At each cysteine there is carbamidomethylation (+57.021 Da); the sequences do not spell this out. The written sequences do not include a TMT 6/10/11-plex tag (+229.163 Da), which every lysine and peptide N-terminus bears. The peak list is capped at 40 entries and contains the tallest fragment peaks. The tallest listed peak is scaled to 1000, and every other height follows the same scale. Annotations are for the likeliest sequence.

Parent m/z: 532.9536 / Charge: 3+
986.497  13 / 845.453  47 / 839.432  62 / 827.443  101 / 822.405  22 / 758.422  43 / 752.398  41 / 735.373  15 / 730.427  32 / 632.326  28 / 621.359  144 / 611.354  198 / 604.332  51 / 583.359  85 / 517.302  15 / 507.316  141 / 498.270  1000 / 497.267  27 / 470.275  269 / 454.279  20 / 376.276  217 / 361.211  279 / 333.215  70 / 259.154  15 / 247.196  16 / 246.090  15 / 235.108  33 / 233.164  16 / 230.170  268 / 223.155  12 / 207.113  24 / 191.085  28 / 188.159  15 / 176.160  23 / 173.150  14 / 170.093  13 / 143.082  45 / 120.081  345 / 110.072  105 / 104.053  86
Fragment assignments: immonium M 104.053, immonium H 110.072, immonium F 120.081, internal FS-CO 207.113, cleaved tag 230.170, internal FS 235.108, internal MN 246.090, a1+ 333.215, b1+ 361.211, y1+ 376.276, a2+ 470.275, b2+ 498.270, y2+ 507.316, a3+ 583.359, y3-NH3+ 604.332, b3+ 611.354, y3+ 621.359, a4+ 730.427, y4-NH3+ 735.373, y4+ 752.398, b4+ 758.422, y5-NH3+ 822.405, b5-H2O+ 827.443, y5+ 839.432, b5+ 845.453, y6+ 986.497
Peptide call: MHIFSMNMK 0.99
Modifications: only the fixed ones
Elemental formula: C65[13C]8H119N15[15N]2O16S3
Error: -0.1 ppm
Explained intensity: 93%
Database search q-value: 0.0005
Neutral mass: 1595.839 Da
Residues whose order the peaks leave open: none

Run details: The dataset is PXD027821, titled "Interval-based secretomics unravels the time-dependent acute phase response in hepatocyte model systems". Sample: Homo sapiens. Sample details: material: secretome (cell culture supernatant). The enzyme used for digestion was trypsin. Measurements were performed with Q Exactive as the instrument.